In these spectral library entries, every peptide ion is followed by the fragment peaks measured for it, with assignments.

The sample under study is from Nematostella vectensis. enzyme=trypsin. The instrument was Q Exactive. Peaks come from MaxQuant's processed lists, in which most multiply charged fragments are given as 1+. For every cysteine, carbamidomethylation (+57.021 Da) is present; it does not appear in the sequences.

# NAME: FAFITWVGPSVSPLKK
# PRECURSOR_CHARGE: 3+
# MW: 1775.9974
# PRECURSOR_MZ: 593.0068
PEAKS
	127.0866[2] = internal GP-CO
	129.0660[1]
	129.1028[9] = y1-H2O
	130.0652[7]
	130.0861[2] = y1-NH3
	132.0807[2]
	136.0755[2]
	147.1124[2] = y1
	155.0806[2] = internal GP
	159.0917[18] = imm W
	172.0722[2]
	175.1188[5]
	187.0864[4]
	191.1179[39] = a2
	201.1232[4]
	215.1381[4] = internal IT
	219.1128[34] = b2
	233.1649[16]
	241.1326[2]
	258.1611[7] = internal WV-CO
	260.1390[12] = internal TW-CO
	261.1623[10]
	275.2077[3] = y2
	286.1547[1] = internal WV
	288.1341[24] = internal TW
	321.1583[7]
	339.2387[4] = internal PLK
	344.1960[4] = internal FIT-H2O
	355.0692[8]
	362.2068[6] = internal FIT
	366.1812[13] = b3
	383.2087[5] = internal ITW-H2O
	387.2029[5] = internal TWV
	401.2200[1] = internal ITW
	415.2332[1]
	447.7752[2] = y9-H2O^2
	451.2701[2]
	472.2891[1]
	485.3433[17] = y4
	520.2913[2]
	530.2739[4]
	548.2852[1] = internal FITW
	561.3011[1]
	562.3009[1] = b5-H2O
	572.3774[12] = y5
	587.2975[1]
	590.8392[1] = y11-NH3^2
	635.2939[1]
	658.3548[1]
	671.4452[4] = y6
	736.3596[2]
	748.3862[4] = b6-H2O
	758.4749[8] = y7
	766.4302[2]
	779.9598[4] = y14^2
	780.4520[5]
	817.9626[4]
	855.5294[46] = y8
	894.5432[4] = y9-H2O
	912.5510[100] = y9
	1011.6184[23] = y10
	1197.6968[14] = y11
	1298.7474[27] = y12
	1411.8250[5] = y13
Confidence: very strong

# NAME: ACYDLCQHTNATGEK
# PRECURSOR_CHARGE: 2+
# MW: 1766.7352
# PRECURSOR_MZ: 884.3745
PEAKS
	129.1025[9] = y1-H2O
	130.0862[6] = y1-NH3
	133.0423[4] = imm C(cam)
	136.0757[16] = imm Y
	140.0462[4]
	147.1128[14] = y1
	204.0802[11] = a2
	215.0485[15]
	232.0750[44] = b2
	233.0752[2]
	258.1434[4] = y2-H2O
	266.0775[4]
	276.1527[3] = y2
	279.0964[2] = internal YD
	296.1047[3]
	304.1291[8]
	324.1035[3]
	333.1759[19] = y3
	395.1349[4] = b3
	434.2247[14] = y4
	439.1280[8] = internal CYD
	505.2619[10] = y5
	510.1651[17] = b4
	542.3261[3]
	552.2087[2] = internal CYDL
	578.2285[2]
	595.2505[5] = a5
	619.3046[13] = y6
	623.2458[6] = b5
	687.3066[5] = y12^2
	711.3035[2]
	720.3519[22] = y7
	759.8303[2] = y13-H2O^2
	760.3240[3] = y13-NH3^2
	839.3959[5] = y8-H2O
	840.3680[4] = y8-NH3
	857.4114[19] = y8
	858.4009[5]
	866.8508[2]
	876.3559[3]
	967.4471[3] = y9-H2O
	968.4421[9] = y9-NH3
	985.4680[12] = y9
	999.3725[2]
	1020.4014[3] = a8
	1048.3917[5] = b8
	1103.4545[2]
	1127.4655[6]
	1145.4919[5]
	1145.5024[32] = y10
	1149.4333[3] = b9
	1241.5631[2] = y11-NH3
	1258.5784[14]
	1258.5890[11] = y11
	1263.4731[3] = b10
	1334.5144[4] = b11
	1356.5868[1] = y12-NH3
	1373.6061[15] = y12
	1536.6731[35] = y13
	1603.6165[2] = b14-H2O
	1621.6158[3] = b14
	1696.6816[9] = y14
	1749.7242[18]
	1767.7323[100] = parent
Confidence: very strong

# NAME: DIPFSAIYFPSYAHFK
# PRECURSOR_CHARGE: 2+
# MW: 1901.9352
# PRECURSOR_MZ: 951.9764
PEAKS
	136.0757[13] = imm Y
	147.1126[8] = y1
	175.1184[7]
	201.1232[20] = a2
	213.1591[4]
	215.1388[4]
	217.1335[35] = internal PF-CO
	227.1030[5]
	229.1178[6] = b2
	245.1284[30] = internal PF
	246.0907[24]
	283.1440[5]
	285.1347[5] = internal HF
	290.1321[10]
	294.1820[8] = y2
	314.1499[19] = internal PFS-H2O
	318.1263[20]
	326.1692[11] = b3
	332.1609[32] = internal PFS
	373.2079[9]
	381.2144[5]
	385.1866[32]
	403.1969[42] = internal PFSA
	431.2418[20] = y3
	447.1742[4]
	488.2883[11]
	498.2705[5]
	500.2116[5]
	502.2786[10] = y4
	516.2838[23] = internal PFSAI
	556.2530[7] = internal PSYAH
	602.3222[6]
	613.2977[16] = b6-H2O
	631.3103[11] = b6
	651.3516[4]
	665.3391[6] = y5
	679.3419[10] = internal PFSAIY
	703.3208[11] = internal PSYAHF
	752.3743[4] = y6
	829.4458[8]
	849.4232[89] = y7
	866.3947[4]
	978.4756[4] = y8-H2O
	996.4940[61] = y8
	1068.5426[9]
	1159.5568[100] = y9
	1168.5570[8]
	1203.6616[5]
	1225.2977[4]
	1260.6812[8]
	1272.6379[48] = y10
	1343.6853[10] = y11
	1344.6744[13]
	1405.6647[5]
	1413.6573[4]
	1428.6357[4]
	1429.6216[4]
	1430.7091[40] = y12
	1475.7756[6]
	1577.7744[4] = y13
	1578.8014[4]
	1674.8254[25] = y14
	2276.1675[16]
	2724.3093[5]
Confidence: very strong

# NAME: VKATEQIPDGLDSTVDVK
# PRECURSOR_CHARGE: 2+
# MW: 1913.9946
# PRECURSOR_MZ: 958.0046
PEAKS
	147.1128[13] = y1
	175.1198[2]
	225.0996[3]
	228.1355[8]
	228.1715[8] = b2
	246.1807[19] = y2
	253.1630[4]
	258.1098[3] = internal EQ
	267.1098[7]
	299.1760[4]
	299.2074[3] = b3
	300.1575[2]
	329.1840[8]
	359.1579[3] = internal TEQ
	361.2097[7] = y3
	377.1591[3]
	395.1668[10]
	430.1963[4] = internal ATEQ
	448.1945[11]
	458.2341[3] = y9-H2O^2
	466.2039[13]
	488.2440[3]
	498.2242[6] = internal PDGLD
	525.2531[2]
	529.3066[5] = b5
	537.2825[3]
	539.3916[3]
	543.2831[4]
	547.2640[10]
	553.2469[4]
	565.2734[29]
	598.3246[3]
	648.3598[10] = y6
	652.4772[5]
	657.3624[7] = b6
	668.3070[6]
	671.3830[9]
	681.3589[5]
	696.3135[40]
	699.3540[10]
	742.4494[8] = a7
	752.4312[3] = b7-H2O
	753.4196[3] = b7-NH3
	763.3895[3] = y7
	770.4399[38] = b7
	900.3925[17]
	905.4635[2]
	906.4700[3]
	914.4178[7]
	933.4894[15] = y9
	937.5030[3]
	939.4418[3]
	940.4139[11]
	982.5272[3] = b9
	1127.5631[3] = y11-H2O
	1145.5680[100] = y11
	1258.6659[15] = y12
	1369.6853[6] = y13-NH3
	1616.8184[3] = y15
	1669.8590[7] = b16
	1670.8286[3] = y16-NH3
	1687.8450[8] = y16
	1871.9647[12]
	1896.9907[17]
Confidence: very strong

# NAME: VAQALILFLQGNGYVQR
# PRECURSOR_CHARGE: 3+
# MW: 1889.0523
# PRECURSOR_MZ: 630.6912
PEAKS
	133.0428[5]
	136.0756[10] = imm Y
	143.1181[8] = a2
	147.1123[4]
	157.0973[8]
	159.0912[7]
	171.1128[8] = b2
	172.0715[5] = internal GN
	175.1191[15] = y1
	183.1130[4]
	185.1286[7] = internal AL
	197.1280[4]
	199.1800[7] = internal LI-CO
	200.1027[8] = internal AQ
	201.1232[5]
	223.1076[5]
	225.1232[5]
	227.1751[9] = internal LI
	228.1349[10] = internal VQ
	233.1646[16] = internal LF-CO
	234.1236[10]
	240.1343[4]
	242.1500[9] = internal LQ
	244.1653[15]
	261.1603[12] = internal LF
	271.1396[9] = internal AQA
	290.1500[6]
	298.2125[9] = internal ALI
	299.1710[13] = b3
	303.1768[12] = y2
	309.1554[7]
	313.1856[6] = internal QAL
	327.1655[6]
	355.2332[4]
	370.2076[9] = b4
	374.2426[6] = internal ILF
	375.2017[5]
	384.2242[10] = internal AQAL
	402.2462[21] = y3
	405.1760[10]
	409.2440[5]
	483.2939[14] = b5
	497.3092[5]
	565.3096[6] = y4
	596.3765[21] = b6
	621.2822[6]
	622.3320[20] = y5
	709.4612[16] = b7
	736.3685[19] = y6
	743.4440[6]
	768.3486[15]
	776.3688[11] = y7-NH3
	786.4861[6]
	793.3937[100] = y7
	856.5236[7] = b8
	877.4213[4]
	903.4324[4]
	903.4440[18]
	904.4266[26] = y8-NH3
	921.4523[48] = y8
	952.5080[6]
	1034.5372[18] = y9
	1103.4968[6]
	1181.5996[13] = y10
Confidence: very strong